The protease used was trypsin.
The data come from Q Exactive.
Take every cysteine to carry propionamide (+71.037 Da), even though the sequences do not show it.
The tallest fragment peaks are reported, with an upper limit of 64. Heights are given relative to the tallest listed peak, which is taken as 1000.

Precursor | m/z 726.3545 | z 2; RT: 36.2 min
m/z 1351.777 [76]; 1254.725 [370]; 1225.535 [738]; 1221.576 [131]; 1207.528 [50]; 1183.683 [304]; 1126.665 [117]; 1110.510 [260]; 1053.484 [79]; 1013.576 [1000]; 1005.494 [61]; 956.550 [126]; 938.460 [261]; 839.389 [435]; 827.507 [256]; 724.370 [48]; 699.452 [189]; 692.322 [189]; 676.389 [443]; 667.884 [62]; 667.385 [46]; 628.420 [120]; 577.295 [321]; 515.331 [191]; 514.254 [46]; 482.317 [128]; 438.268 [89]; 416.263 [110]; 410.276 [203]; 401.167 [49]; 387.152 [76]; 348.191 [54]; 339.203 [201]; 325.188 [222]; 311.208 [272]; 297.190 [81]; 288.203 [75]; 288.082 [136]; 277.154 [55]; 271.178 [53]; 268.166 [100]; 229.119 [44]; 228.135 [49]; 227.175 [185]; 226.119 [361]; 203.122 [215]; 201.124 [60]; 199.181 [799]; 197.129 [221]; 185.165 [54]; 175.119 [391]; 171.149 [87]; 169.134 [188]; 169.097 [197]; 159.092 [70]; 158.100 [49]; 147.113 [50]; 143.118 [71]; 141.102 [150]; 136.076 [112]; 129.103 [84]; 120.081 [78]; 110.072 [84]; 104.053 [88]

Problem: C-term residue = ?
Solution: Arginine, written R.

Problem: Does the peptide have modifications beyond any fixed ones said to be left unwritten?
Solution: Yes, namely deamidation on N3.

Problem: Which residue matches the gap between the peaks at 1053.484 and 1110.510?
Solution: Delta = 57.026; match: glycine (G) (residue mass 57.021).

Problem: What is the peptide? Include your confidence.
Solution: LIN[Deamidated]GDVFDSSVER (99%)

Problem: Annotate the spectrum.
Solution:
m/z 120.081: imm. F
m/z 175.119: y1
m/z 199.181: a2
m/z 227.175: b2
m/z 288.082: internal N[Deamidated]GD
m/z 387.152: internal N[Deamidated]GDV
m/z 401.167: internal IN[Deamidated]GD
m/z 514.254: b5
m/z 577.295: y5
m/z 692.322: y6
m/z 839.389: y7
m/z 938.460: y8
m/z 1053.484: y9
m/z 1110.510: y10
m/z 1207.528: y11-18
m/z 1225.535: y11

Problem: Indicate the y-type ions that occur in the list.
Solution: y1, y5, y6, y7, y8, y9, y10 and y11.